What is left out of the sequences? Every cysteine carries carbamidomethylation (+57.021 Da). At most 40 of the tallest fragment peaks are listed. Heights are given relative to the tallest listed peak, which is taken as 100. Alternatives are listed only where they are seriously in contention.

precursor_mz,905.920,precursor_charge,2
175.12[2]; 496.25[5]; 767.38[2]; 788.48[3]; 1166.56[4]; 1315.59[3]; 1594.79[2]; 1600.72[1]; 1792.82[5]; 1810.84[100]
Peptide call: GGISSGGEGVQDRDSSFR
How sure: tentative
Precursor neutral mass: 1809.825 Da
Matched peaks:
- precursor, 1810.84
- y(4), 496.25
- y(10), 1166.56
- b(14), 1315.59
- y(1), 175.12
- y(6), 767.38

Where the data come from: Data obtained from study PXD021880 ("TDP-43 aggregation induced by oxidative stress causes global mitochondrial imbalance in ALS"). The sample was obtained from Mus musculus. The proteins underwent trypsin digestion. Which instrument? Q Exactive HF. Where isotope peaks gave a fragment's charge, it was converted to its singly charged m/z.